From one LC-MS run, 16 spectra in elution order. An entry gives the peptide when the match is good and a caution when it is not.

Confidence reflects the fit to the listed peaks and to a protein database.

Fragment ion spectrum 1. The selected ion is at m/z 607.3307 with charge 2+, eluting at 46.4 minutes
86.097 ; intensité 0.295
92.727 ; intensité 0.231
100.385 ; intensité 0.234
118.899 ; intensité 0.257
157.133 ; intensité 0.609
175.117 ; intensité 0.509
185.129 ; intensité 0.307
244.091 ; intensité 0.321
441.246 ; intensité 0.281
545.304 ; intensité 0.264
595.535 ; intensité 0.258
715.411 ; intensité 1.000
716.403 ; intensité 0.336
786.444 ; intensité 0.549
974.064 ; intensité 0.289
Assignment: ALDQAGLSPSVR
Assignment confidence: 90%
Explained peaks: 715.411 y(7) | 157.133 a(2) | 786.444 y(8) | 175.117 y(1) | 244.091 internal DQ | 185.129 b(2) | 86.097 L/I immonium | 441.246 y(4)-NH3 | 545.304 y(5)

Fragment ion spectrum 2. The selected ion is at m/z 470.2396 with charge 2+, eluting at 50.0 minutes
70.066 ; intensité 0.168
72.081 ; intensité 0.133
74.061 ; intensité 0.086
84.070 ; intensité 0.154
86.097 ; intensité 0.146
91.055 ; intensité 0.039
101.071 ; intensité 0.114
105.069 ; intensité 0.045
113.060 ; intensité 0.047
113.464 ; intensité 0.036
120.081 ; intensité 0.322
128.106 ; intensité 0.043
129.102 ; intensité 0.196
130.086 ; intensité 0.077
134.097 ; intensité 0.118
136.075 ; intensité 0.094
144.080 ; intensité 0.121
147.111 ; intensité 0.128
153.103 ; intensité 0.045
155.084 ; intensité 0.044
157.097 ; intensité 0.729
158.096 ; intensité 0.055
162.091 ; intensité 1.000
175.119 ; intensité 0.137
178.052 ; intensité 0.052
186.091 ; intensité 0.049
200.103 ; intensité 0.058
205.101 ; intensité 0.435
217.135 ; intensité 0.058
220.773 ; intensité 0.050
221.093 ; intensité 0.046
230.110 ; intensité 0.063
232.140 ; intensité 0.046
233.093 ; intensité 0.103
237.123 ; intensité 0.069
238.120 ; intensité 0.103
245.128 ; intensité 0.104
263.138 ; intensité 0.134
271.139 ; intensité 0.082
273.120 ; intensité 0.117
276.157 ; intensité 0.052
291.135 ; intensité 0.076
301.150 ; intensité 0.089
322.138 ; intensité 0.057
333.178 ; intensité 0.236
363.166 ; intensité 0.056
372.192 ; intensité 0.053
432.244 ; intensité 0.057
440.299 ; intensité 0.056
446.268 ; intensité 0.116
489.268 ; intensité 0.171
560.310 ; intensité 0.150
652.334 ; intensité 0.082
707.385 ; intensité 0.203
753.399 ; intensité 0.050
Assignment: TMFNTIGR
Assignment confidence: 99%
Explained peaks: 205.101 a(2) | 120.081 F immonium | 707.385 y(6) | 560.310 y(5) | 86.097 L/I immonium | 175.119 y(1) | 446.268 y(4) | 233.093 b(2) | 74.061 a(1) | 363.166 internal FNT | 232.140 y(2)

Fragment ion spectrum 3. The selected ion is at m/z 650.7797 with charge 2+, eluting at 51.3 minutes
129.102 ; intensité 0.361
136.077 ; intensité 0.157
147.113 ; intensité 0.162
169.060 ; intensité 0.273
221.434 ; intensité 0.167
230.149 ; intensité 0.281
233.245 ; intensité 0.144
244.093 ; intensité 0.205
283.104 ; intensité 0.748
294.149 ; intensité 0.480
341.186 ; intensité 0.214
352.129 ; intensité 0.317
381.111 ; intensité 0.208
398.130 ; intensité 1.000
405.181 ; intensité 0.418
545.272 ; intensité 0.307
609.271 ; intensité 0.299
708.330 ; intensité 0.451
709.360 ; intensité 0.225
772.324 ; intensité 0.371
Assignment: EGNDLYWEM(+15.99)K
Assignment confidence: 90%
Explained peaks: 398.130 b(4)-H2O | 283.104 b(3)-H2O | 294.149 y(2) | 405.181 y(3)-H2O | 772.324 y(5) | 129.102 y(1)-H2O | 545.272 y(4)-CH4SO | 609.271 y(4) | 230.149 y(2)-CH4SO | 169.060 b(2)-H2O | 147.113 y(1) | 136.077 Y immonium

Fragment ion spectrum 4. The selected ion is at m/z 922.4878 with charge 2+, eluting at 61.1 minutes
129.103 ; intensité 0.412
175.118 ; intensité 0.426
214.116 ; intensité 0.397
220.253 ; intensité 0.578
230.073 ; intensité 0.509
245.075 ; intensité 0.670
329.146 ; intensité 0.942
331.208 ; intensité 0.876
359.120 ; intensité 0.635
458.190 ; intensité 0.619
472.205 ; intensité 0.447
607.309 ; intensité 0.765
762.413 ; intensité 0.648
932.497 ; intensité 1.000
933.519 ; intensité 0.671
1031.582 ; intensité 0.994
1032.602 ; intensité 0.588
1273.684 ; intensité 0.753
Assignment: VNDEIEIVGIKEETQK
Assignment confidence: 90%
Explained peaks: 932.497 y(8) | 1031.582 y(9) | 329.146 b(3) | 1273.684 y(11) | 245.075 internal DE | 762.413 y(6) | 359.120 internal NDE | 458.190 b(4) | 472.205 internal NDEI | 129.103 y(1)-H2O | 214.116 b(2)

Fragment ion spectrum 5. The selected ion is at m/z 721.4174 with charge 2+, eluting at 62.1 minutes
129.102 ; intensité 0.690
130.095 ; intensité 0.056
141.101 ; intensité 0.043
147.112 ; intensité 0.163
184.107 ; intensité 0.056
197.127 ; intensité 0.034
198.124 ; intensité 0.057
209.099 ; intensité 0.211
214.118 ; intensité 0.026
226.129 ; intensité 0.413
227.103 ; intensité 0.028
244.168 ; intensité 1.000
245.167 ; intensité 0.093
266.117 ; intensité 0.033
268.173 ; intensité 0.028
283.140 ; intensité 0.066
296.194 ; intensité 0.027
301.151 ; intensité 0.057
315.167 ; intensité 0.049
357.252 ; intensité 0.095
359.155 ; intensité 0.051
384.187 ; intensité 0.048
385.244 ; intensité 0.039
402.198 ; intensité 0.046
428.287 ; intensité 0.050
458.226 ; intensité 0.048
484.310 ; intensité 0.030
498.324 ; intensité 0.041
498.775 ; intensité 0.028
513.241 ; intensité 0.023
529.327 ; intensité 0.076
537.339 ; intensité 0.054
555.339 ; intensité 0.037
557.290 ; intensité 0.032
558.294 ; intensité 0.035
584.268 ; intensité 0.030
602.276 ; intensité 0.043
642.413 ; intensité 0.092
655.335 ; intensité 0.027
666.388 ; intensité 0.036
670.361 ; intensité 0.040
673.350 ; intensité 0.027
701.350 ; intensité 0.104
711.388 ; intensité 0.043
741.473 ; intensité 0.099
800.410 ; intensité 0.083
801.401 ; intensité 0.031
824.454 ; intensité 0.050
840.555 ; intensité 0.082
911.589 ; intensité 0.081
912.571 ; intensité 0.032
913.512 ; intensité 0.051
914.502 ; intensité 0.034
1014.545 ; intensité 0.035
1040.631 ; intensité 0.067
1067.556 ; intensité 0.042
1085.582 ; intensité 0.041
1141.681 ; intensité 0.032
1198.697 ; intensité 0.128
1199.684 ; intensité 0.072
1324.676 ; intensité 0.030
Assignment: DKGTEAVVLTALPK
Assignment confidence: 99%
Explained peaks: 244.168 y(2) | 129.102 y(1)-H2O | 147.112 y(1) | 1198.697 y(12) | 701.350 b(7) | 741.473 y(7) | 357.252 y(3) | 642.413 y(6) | 800.410 b(8) | 840.555 y(8) | 911.589 y(9) | 529.327 y(5) | 1040.631 y(10) | 283.140 b(3)-H2O | 301.151 b(3) | 913.512 b(9) | 359.155 internal GTEA | 428.287 y(4) | 384.187 b(4)-H2O | 402.198 b(4) | 602.276 b(6) | 1067.556 b(11)-H2O | 1085.582 b(11) | 385.244 internal VLTA | 1014.545 b(10) | 1141.681 y(11) | 584.268 b(6)-H2O | 227.103 b(2)-NH3 | 498.775 b(10)-H2O++ | 673.350 a(7)

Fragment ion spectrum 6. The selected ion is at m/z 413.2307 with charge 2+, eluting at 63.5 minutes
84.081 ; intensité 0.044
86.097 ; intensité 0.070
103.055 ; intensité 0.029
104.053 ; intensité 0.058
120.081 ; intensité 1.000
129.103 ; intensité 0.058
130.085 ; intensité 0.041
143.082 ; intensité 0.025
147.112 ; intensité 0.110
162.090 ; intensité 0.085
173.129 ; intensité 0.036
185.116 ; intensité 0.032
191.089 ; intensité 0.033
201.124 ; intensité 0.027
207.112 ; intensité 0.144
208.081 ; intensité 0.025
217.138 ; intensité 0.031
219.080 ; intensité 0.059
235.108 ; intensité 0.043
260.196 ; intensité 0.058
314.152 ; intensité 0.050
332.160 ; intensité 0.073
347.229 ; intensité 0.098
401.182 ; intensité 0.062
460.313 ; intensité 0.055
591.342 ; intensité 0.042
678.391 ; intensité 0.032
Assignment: FSMLSIK
Assignment confidence: 99%
Explained peaks: 120.081 F immonium | 207.112 a(2) | 147.112 y(1) | 347.229 y(3) | 86.097 L/I immonium | 219.080 internal SM | 104.053 M immonium | 129.103 y(1)-H2O | 260.196 y(2) | 460.313 y(4) | 84.081 K-NH3 immonium | 235.108 b(2) | 591.342 y(5) | 130.085 y(1)-NH3 | 173.129 internal LS-CO | 678.391 y(6) | 201.124 internal LS

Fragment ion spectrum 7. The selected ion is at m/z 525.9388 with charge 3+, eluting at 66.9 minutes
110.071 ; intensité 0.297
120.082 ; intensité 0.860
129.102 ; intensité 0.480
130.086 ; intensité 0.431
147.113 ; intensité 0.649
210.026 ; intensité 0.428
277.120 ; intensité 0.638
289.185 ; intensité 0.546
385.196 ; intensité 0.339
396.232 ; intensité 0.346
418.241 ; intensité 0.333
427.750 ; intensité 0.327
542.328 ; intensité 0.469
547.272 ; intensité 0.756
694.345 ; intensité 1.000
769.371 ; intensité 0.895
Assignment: RKEPEEIFEEAAK
Assignment confidence: 90%
Explained peaks: 694.345 y(6) | 769.371 b(6) | 120.082 F immonium | 547.272 y(5) | 147.113 y(1) | 277.120 internal FE | 289.185 y(3) | 129.102 y(1)-H2O | 130.086 y(1)-NH3 | 396.232 b(3)-H2O | 385.196 b(6)++

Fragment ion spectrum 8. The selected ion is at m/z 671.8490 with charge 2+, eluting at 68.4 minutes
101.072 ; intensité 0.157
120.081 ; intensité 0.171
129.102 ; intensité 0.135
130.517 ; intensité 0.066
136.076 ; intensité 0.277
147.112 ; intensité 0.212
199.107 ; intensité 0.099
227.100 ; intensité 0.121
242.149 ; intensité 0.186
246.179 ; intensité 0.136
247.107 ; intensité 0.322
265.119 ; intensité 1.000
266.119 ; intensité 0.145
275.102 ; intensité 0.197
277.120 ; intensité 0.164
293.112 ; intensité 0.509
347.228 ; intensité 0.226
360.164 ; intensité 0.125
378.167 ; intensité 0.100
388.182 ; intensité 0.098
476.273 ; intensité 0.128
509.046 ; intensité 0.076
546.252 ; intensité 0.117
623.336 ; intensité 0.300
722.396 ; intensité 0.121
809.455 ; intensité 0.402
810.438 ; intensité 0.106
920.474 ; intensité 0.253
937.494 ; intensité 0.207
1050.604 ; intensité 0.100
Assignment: EYIQSVFETVK
Assignment confidence: 99%
Explained peaks: 265.119 a(2) | 293.112 b(2) | 623.336 y(5) | 136.076 Y immonium | 920.474 y(8)-NH3 | 347.228 y(3) | 147.112 y(1) | 937.494 y(8) | 275.102 b(2)-H2O | 242.149 internal IQ | 120.081 F immonium | 101.072 Q immonium | 246.179 y(2) | 129.102 y(1)-H2O | 476.273 y(4) | 722.396 y(6) | 378.167 internal FET | 388.182 b(3)-H2O

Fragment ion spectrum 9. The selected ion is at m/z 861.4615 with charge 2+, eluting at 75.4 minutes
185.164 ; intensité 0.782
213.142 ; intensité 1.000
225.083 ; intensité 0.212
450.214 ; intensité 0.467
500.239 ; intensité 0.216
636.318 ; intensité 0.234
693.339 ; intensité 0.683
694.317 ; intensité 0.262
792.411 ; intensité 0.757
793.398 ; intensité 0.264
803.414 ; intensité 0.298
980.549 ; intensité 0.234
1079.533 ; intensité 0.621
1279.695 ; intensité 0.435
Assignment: VLETSLSSIVGSVSSEK
Assignment confidence: 90%
Explained peaks: 185.164 a(2) | 792.411 y(8) | 693.339 y(7) | 450.214 y(4) | 1279.695 y(13) | 803.414 y(16)-NH3++ | 636.318 y(6)

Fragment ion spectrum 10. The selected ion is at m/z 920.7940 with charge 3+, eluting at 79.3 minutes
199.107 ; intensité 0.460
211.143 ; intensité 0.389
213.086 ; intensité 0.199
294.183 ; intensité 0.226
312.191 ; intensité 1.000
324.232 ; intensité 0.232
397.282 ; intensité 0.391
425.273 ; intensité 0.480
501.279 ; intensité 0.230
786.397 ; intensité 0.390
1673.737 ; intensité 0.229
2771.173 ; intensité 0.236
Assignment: TPLIVSGANAVETSQLYHM(+15.99)ADHYVK
Assignment confidence: 60%
Explained peaks: 312.191 b(3) | 425.273 b(4) | 199.107 b(2) | 397.282 a(4) | 211.143 internal PL | 294.183 b(3)-H2O

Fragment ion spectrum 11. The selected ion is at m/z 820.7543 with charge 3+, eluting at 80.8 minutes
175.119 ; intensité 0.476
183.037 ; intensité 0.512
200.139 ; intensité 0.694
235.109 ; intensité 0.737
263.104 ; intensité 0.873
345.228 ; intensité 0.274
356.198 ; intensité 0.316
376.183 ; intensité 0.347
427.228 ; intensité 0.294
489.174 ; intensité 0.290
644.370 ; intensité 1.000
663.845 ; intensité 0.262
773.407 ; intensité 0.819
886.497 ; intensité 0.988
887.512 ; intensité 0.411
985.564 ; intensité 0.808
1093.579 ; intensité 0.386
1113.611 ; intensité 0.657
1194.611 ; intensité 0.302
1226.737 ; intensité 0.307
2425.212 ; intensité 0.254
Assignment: NLQAQDYDASQIQVLEGLEAVR
Assignment confidence: 90%
Explained peaks: 644.370 y(6) | 886.497 y(8) | 773.407 y(7) | 985.564 y(9) | 200.139 a(2) | 175.119 y(1) | 427.228 b(4)

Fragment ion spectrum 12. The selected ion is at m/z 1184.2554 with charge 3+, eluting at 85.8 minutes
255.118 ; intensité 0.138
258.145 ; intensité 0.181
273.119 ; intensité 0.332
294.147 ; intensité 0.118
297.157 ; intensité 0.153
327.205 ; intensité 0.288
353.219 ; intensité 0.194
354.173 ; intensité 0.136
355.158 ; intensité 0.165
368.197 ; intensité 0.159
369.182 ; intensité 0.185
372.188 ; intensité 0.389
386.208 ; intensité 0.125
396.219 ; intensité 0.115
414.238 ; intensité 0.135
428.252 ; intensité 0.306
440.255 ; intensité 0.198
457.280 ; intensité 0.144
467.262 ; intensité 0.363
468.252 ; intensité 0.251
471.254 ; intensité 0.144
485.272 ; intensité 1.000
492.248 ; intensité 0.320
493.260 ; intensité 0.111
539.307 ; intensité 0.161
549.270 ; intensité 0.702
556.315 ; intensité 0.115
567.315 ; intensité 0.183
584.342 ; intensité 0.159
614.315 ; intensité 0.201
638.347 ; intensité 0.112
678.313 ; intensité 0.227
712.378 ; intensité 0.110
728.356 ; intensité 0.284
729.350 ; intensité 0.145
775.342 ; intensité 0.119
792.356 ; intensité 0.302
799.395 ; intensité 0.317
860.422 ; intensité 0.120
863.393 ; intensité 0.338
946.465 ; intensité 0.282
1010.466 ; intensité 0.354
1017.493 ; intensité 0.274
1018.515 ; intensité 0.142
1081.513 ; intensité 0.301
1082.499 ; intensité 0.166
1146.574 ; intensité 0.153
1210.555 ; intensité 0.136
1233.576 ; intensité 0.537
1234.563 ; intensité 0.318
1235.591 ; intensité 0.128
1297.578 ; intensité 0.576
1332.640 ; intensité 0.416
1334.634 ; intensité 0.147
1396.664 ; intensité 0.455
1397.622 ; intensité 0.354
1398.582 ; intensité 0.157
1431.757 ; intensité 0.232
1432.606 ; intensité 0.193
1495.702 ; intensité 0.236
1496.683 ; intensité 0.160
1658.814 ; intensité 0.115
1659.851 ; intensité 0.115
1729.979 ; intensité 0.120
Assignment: VLNSAVANAENNFGLDKANLVVSEAFANEGPTM(+15.99)K
Assignment confidence: 90%
Explained peaks: 485.272 b(5) | 549.270 y(5) | 1297.578 y(12) | 1233.576 y(12)-CH4SO | 1396.664 y(13) | 1332.640 y(13)-CH4SO | 372.188 internal NSAV | 467.262 b(5)-H2O | 1010.466 y(9) | 863.393 y(8) | 273.119 internal NSA | 492.248 y(4) | 799.395 y(8)-CH4SO | 428.252 y(4)-CH4SO | 792.356 y(7) | 1081.513 y(10) | 327.205 b(3) | 728.356 y(7)-CH4SO | 946.465 y(9)-CH4SO | 468.252 b(5)-NH3 | 1495.702 y(14) | 678.313 y(6) | 614.315 y(6)-CH4SO | 567.315 b(6)-NH3 | 258.145 internal SAV | 584.342 b(6) | 457.280 a(5) | 1210.555 y(11) | 414.238 b(4) | 775.342 y(7)-NH3 | 294.147 y(2) | 396.219 b(4)-H2O | 638.347 b(7)-NH3

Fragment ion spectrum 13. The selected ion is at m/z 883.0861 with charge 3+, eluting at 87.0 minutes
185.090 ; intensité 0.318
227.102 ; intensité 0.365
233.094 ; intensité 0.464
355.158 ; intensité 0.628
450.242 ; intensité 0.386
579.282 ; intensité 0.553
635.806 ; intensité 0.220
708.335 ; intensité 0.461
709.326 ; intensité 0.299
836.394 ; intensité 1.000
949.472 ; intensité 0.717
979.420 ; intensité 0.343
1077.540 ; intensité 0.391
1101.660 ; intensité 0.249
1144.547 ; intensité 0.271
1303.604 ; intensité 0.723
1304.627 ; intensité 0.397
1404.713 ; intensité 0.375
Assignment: EMSLNDGHLFVTPEQIQEEFQR
Assignment confidence: 90%
Explained peaks: 836.394 y(6) | 1303.604 y(10) | 949.472 y(7) | 579.282 y(4) | 233.094 a(2) | 708.335 y(5) | 1077.540 y(8) | 450.242 y(3) | 227.102 internal PE | 979.420 b(9)-H2O

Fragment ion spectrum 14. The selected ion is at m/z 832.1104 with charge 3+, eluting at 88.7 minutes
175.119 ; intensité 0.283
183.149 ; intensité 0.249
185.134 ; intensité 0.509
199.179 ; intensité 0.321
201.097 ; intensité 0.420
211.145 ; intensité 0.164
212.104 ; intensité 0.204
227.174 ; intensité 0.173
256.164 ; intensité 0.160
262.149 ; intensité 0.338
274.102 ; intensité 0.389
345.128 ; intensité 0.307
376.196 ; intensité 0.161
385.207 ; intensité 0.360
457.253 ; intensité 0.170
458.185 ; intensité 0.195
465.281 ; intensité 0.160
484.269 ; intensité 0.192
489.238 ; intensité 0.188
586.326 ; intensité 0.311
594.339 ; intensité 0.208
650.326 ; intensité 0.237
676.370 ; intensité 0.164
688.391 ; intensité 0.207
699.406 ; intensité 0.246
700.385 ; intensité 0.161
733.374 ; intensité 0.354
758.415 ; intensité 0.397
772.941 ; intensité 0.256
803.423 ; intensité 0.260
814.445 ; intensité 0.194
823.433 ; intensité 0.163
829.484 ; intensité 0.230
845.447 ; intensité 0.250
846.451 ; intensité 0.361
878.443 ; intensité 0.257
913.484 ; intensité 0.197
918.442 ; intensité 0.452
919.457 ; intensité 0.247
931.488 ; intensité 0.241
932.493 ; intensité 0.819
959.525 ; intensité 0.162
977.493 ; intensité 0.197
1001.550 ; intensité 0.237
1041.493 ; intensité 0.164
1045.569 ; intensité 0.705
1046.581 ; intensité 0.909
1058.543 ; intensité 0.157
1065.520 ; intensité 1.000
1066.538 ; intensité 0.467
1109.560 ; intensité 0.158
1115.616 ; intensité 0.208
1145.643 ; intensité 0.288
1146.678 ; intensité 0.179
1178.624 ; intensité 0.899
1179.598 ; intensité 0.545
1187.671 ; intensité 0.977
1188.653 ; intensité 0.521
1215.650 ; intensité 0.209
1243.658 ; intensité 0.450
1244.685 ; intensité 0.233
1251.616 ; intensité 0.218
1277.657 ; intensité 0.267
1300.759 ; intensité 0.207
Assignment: FTRPNLTTIAQPLYDLGAISM(+15.99)R
Assignment confidence: 90%
Explained peaks: 1045.569 y(19)++ | 1243.658 b(11) | 586.326 y(6)-CH4SO | 175.119 y(1) | 878.443 y(8) | 699.406 y(7)-CH4SO | 931.488 b(8) | 650.326 y(6) | 1251.616 y(11) | 1115.616 b(10) | 913.484 b(8)-H2O | 484.269 b(4)-H2O | 457.253 b(8)-H2O++ | 1041.493 y(9)
Apparently also in the isolation window: ALAEVLFDDESALIR (2+), giving 256.164 b(3) | 385.207 b(4) | 688.391 y(6) | 803.423 y(7) | 1065.520 y(9)

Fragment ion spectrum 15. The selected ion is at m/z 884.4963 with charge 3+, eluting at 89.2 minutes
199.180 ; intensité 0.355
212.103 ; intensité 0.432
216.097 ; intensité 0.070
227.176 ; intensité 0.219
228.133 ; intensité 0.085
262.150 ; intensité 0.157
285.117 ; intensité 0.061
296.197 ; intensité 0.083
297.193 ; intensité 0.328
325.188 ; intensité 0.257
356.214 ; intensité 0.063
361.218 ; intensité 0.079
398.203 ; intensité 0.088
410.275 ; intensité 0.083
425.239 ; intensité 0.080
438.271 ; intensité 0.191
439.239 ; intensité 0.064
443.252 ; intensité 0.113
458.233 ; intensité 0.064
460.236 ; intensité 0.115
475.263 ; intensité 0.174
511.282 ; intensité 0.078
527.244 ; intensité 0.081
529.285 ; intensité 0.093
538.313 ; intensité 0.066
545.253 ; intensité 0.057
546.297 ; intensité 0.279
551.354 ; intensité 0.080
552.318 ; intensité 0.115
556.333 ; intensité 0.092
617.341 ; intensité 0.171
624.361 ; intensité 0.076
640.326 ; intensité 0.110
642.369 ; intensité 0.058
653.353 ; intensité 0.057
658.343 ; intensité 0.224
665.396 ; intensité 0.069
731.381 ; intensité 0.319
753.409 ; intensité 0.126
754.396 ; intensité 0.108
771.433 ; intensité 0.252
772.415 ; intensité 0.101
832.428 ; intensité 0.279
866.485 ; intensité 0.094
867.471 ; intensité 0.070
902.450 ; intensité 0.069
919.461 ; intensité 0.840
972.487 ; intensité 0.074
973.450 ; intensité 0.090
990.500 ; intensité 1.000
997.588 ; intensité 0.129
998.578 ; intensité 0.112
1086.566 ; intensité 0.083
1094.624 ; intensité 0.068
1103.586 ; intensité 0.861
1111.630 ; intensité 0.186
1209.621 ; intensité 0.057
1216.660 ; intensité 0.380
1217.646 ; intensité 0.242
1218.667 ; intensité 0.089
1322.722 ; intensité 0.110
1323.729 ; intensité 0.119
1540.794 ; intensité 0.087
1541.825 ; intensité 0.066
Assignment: LISQSLEILNPGGIIIASTNAANVSR
Assignment confidence: 99%
Explained peaks: 990.500 y(10) | 1103.586 y(11) | 919.461 y(9) | 212.103 internal NP | 1216.660 y(12) | 199.180 a(2) | 731.381 y(7) | 546.297 y(5) | 832.428 y(8) | 325.188 internal LNP | 771.433 b(7) | 227.176 b(2) | 438.271 internal ILNP | 1111.630 b(10) | 475.263 y(4) | 617.341 y(6) | 262.150 y(2) | 997.588 b(9) | 753.409 b(7)-H2O | 1323.729 b(13) M+1 | 460.236 y(9)++ | 443.252 internal SLEI | 1322.722 b(13) | 754.396 b(7)-NH3 | 866.485 b(8)-H2O | 228.133 internal LN | 1086.566 y(11)-NH3 | 296.197 b(3)-H2O | 425.239 b(4)-NH3 | 551.354 internal PGGIII | 361.218 y(3) | 511.282 b(5)-H2O | 624.361 b(6)-H2O | 972.487 y(10)-H2O | 867.471 b(8)-NH3 | 216.097 internal SQ | 902.450 y(9)-NH3 | 1094.624 b(10)-NH3 | 458.233 y(4)-NH3 | 642.369 b(6)

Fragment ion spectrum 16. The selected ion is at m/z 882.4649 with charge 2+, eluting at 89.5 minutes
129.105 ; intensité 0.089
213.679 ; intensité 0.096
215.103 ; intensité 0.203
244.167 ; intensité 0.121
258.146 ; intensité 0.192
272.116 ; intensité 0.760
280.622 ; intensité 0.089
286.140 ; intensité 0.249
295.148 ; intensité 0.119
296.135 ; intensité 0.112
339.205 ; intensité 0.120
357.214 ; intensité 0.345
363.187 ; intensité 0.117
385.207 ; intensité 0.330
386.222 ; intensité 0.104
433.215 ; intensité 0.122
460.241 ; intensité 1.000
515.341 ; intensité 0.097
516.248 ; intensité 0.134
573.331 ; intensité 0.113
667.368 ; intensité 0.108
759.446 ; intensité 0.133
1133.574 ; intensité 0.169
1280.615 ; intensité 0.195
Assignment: VDGLVFFVENALPSEK
Assignment confidence: 90%
Explained peaks: 460.241 y(4) | 357.214 a(4) | 385.207 b(4) | 286.140 internal DGL | 215.103 b(2) | 258.146 y(2)-H2O | 1133.574 y(10) | 363.187 y(3) | 573.331 y(5)

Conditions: The sample derives from Streptococcus pneumoniae TIGR4. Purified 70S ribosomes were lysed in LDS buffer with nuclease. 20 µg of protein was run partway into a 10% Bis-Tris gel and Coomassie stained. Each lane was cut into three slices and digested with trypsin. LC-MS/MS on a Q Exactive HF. Sample conditions: strain: TIGR4; material: purified 70S ribosome; extract: in-gel trypsin digest, three gel slices. Proteolytic enzyme: trypsin. Spectra from Q Exactive HF.